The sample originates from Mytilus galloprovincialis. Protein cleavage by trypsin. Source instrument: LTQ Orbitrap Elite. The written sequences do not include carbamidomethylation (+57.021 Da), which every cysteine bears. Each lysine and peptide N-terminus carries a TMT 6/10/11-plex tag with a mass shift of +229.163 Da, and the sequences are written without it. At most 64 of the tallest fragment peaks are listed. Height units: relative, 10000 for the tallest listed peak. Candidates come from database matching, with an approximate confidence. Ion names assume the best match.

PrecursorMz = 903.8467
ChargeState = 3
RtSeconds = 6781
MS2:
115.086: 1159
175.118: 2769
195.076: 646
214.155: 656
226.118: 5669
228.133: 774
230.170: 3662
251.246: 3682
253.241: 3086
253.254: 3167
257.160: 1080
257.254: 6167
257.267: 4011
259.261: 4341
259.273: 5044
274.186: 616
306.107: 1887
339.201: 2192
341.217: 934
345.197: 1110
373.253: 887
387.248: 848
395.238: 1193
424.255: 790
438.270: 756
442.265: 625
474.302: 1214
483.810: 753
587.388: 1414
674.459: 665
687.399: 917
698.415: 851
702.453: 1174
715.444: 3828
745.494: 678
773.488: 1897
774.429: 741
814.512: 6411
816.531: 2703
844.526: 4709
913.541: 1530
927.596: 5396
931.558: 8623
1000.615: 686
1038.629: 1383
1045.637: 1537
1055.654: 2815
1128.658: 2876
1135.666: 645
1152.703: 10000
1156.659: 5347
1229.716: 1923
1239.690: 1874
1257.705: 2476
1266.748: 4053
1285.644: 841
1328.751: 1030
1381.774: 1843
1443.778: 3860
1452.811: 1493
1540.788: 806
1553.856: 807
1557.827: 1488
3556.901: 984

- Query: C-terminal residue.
  Arginine, symbol R.

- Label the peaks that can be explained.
  175.118 y1 +R, 274.186 y2 +V, 373.253 y3 +V, 474.302 y4 +T, 587.388 y5 +L, 715.444 y6 +Q, 814.512 y7 +V, 927.596 y8 +I, 1055.654 y9 +Q, 1152.703 y10 +P, 1266.748 y11 +N, 1381.774 y12 +D, 1452.811 y13 +A, 1553.856 y14 +T, 345.197 b1 +D, 702.453 b2 +K, 773.488 b3 +A, 387.248 b3(2+), 844.526 b4 +A, 931.558 b5 +S, 1156.659 b7 +PQ, 1257.705 b8 +T, 1328.751 b9 +A, 1443.778 b10 +D, 1557.827 b11 +N, 257.160 y2-NH3, 698.415 y6-NH3, 1038.629 y9-NH3, 913.541 b5-H2O, 1540.788 b11-NH3, 674.459 a2, 745.494 a3, 816.531 a4, 1229.716 a8, 226.118 int PQ, 228.133 int VQ, 339.201 int PQI, 341.217 int QIV, 438.270 int PQIV, 442.265 int VQLT, 230.170 tag ion

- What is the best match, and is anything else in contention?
  DKAASPQTADNPQIVQLTVVR
Confidence: secure

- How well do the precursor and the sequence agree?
  Using the theoretical m/z of 903.8482, one obtains an error of -1.6 ppm.

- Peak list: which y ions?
  y1, y2, y3, y4, y5, y6, y7, y8, y9, y10, y11, y12, y13 and y14.

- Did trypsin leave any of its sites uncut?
  Cleavage did not occur after K2; the total is 1.

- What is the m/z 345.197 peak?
  m/z 345.197 corresponds to b1, i.e. the first residue (D), charge 1+.